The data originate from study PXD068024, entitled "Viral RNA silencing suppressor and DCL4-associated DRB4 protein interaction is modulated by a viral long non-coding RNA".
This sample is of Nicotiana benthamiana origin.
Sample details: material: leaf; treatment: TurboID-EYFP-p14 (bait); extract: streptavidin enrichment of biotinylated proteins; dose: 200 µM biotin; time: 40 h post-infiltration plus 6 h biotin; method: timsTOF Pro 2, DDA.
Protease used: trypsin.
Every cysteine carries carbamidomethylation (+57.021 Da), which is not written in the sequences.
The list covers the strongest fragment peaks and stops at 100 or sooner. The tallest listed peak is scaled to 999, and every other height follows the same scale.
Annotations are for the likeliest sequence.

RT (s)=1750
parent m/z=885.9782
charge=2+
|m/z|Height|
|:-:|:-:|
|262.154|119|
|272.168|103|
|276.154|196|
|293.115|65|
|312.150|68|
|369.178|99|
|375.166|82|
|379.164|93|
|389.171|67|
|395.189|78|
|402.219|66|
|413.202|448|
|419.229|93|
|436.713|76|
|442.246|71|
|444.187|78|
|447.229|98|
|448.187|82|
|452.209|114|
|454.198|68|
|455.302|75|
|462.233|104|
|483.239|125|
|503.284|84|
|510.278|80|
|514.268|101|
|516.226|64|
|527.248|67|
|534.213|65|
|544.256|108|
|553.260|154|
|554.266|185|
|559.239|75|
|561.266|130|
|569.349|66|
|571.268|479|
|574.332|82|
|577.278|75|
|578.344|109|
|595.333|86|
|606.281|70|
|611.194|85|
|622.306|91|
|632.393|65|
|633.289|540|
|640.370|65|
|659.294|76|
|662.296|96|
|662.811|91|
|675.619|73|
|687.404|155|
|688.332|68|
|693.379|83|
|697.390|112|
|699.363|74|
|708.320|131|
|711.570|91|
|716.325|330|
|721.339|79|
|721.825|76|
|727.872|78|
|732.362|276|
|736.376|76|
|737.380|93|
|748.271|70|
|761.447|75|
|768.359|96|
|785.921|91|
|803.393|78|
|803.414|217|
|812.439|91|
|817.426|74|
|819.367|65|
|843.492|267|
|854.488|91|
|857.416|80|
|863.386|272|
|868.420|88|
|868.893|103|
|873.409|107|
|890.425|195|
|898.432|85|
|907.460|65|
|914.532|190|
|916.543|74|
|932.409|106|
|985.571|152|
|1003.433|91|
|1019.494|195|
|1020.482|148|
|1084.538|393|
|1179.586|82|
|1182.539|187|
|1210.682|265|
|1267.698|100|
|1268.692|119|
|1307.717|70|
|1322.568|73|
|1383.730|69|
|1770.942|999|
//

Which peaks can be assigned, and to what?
{"276.154": "y2", "447.229": "b4", "503.284": "y4", "561.266": "b6", "687.404": "y6", "727.872": "y15-NH3++", "736.376": "y15++", "768.359": "b8-H2O", "785.921": "y16++", "843.492": "y8", "857.416": "b9", "914.532": "y9", "985.571": "y10", "1084.538": "b12", "1210.682": "y12", "1267.698": "y13", "1268.692": "b14", "1307.717": "y14-NH3", "1770.942": "p"}

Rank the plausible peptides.
* ISVM(+15.99)GGPQAAGVLAQVEK 99%

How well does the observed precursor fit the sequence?
Using the theoretical m/z of 885.9746, one obtains an error of +4.1 ppm.

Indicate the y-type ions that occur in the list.
y2, y4, y6, y8, y9, y10, y12, y13, y15 and y16.

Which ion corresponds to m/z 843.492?
The peak at m/z 843.492 is the ion y8, which here means the last 8 residues (GVLAQVEK), charge 1+.